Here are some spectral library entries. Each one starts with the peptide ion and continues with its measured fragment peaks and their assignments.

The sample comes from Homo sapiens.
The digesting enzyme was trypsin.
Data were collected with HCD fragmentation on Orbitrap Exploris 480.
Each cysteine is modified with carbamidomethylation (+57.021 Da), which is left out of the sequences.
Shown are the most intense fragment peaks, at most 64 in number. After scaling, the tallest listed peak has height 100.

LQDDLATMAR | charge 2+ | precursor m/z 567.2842
(120.081 | 9)
(129.102 | 38)
(130.087 | 2)
(131.118 | 34)
(136.076 | 7)
(147.113 | 6)
(157.097 | 5)
(158.093 | 2) = y1-NH3
(175.119 | 14) = y1
(185.165 | 5)
(197.128 | 2)
(201.123 | 2)
(208.097 | 5)
(210.026 | 5)
(214.155 | 4) = a2
(225.124 | 11) = b2-NH3
(226.118 | 6)
(226.154 | 3)
(227.066 | 2)
(228.577 | 2)
(229.130 | 2) = y2-NH3
(242.150 | 18) = b2
(244.093 | 4) = QD internal
(244.129 | 2)
(244.166 | 12)
(246.156 | 4) = y2
(267.149 | 2)
(270.182 | 4)
(279.134 | 18)
(342.092 | 2)
(344.145 | 2) = DDL internal
(357.157 | 2)
(357.177 | 2) = b3
(359.120 | 2) = QDD internal
(375.206 | 3)
(377.197 | 4) = y3
(427.181 | 3)
(454.192 | 2) = b4-H2O
(455.176 | 3) = b4-NH3
(472.203 | 3) = b4
(478.244 | 16) = y4
(501.737 | 13) = y9-H2O²⁺
(549.281 | 29) = y5
(600.318 | 11)
(606.352 | 2)
(607.802 | 3)
(662.365 | 26) = y6
(665.317 | 3)
(711.292 | 3)
(714.852 | 2)
(715.352 | 3)
(730.315 | 2)
(777.392 | 25) = y7
(824.411 | 2)
(829.384 | 2)
(832.450 | 2)
(839.393 | 3)
(874.405 | 3) = y8-H2O
(892.419 | 100) = y8
(971.469 | 3)
(1002.470 | 2) = y9-H2O
(1003.451 | 21) = y9-NH3
(1020.477 | 11) = y9
(1086.499 | 5)
Probability correct: 99%

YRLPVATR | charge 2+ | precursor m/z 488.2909
(120.081 | 38)
(126.128 | 32)
(127.125 | 31)
(128.134 | 29)
(129.066 | 20)
(129.103 | 59)
(130.065 | 10)
(130.087 | 22)
(130.135 | 21)
(130.141 | 33)
(131.138 | 34)
(132.141 | 34)
(132.148 | 38)
(133.145 | 35)
(136.076 | 47) = immonium Y
(143.081 | 15)
(143.118 | 10)
(147.077 | 28)
(147.113 | 31)
(158.093 | 25) = y1-NH3
(173.092 | 11)
(175.072 | 25)
(175.119 | 100) = y1
(185.055 | 10)
(187.144 | 10)
(191.085 | 16)
(201.086 | 10)
(201.123 | 12)
(226.155 | 24)
(228.584 | 19)
(230.170 | 11)
(259.141 | 19) = y2-NH3
(272.166 | 12) = y5²⁺
(288.202 | 13)
(298.117 | 14)
(303.146 | 65) = b2-NH3
(320.171 | 22) = b2
(357.250 | 38)
(460.272 | 56)
(466.274 | 16)
(468.276 | 11)
(479.269 | 11)
(479.772 | 15)
(497.231 | 41)
(508.338 | 12)
(532.748 | 39)
(543.325 | 81) = y5
(545.305 | 19)
(582.282 | 10)
(582.398 | 51)
(629.378 | 23) = b5
(656.410 | 60) = y6
(658.392 | 18)
(700.414 | 33) = b6
(756.328 | 9)
(768.501 | 16)
(795.477 | 11) = y7-NH3
(801.463 | 21) = b7
(814.480 | 31)
(815.476 | 55)
(818.487 | 25)
(819.487 | 39)
(820.494 | 45)
(869.546 | 27)
Probability correct: 99%